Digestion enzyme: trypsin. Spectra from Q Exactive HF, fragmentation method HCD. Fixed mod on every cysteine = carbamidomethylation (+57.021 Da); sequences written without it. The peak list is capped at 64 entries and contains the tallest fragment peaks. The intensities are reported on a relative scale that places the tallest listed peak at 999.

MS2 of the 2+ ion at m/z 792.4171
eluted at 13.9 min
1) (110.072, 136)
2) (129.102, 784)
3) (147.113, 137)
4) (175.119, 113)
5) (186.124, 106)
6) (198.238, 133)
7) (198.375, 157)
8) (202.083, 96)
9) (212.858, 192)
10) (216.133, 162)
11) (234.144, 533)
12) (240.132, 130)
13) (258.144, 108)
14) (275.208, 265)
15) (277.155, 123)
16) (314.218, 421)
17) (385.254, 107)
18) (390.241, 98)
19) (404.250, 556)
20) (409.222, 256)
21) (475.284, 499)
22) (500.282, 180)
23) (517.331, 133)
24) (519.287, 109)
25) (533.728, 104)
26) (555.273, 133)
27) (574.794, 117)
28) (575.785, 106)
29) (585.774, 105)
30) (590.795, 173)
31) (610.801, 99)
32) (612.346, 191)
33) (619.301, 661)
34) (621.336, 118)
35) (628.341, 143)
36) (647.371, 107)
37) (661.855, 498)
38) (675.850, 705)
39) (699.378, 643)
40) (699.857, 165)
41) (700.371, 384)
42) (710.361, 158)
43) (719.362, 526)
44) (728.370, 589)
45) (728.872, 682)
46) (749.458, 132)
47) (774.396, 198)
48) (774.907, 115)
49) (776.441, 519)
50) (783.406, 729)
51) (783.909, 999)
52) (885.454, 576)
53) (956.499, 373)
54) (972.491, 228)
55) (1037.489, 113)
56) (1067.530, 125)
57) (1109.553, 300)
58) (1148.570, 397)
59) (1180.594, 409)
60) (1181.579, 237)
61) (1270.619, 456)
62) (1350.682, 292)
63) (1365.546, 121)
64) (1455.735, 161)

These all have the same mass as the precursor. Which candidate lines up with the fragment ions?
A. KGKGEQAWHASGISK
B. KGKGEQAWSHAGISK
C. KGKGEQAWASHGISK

Select B (KGKGEQAWSHAGISK).

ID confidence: 99%
Explained peaks: p-NH3++ = 783.909 | y1-H2O = 129.102 | p-H2O++ = 783.406 | b13++ = 675.850 | y14++ isotope = 728.872 | b12++ = 619.301 | b7 = 699.378 | y14++ = 728.370 | b8 = 885.454 | y4 = 404.250 | y2 = 234.144 | b14++ = 719.362 | y5 = 475.284 | y12 = 1270.619 | b3 = 314.218 | b11 = 1180.594 | y9 = 956.499 | b10 = 1109.553 | b13 = 1350.682 | b9 = 972.491 | y6 = 612.346 | b5 = 500.282 | b11++ = 590.795 | y13++ = 699.857 | y2-H2O = 216.133 | y14 = 1455.735 | b14-H2O++ = 710.361 | b6 = 628.341 | y1 = 147.113 | imm(H) = 110.072 | b10++ = 555.273 | int(GIS-H2O) = 240.132 | y10-NH3 = 1067.530 | int(GIS) = 258.144 | b2 = 186.124 | b12-NH3++ = 610.801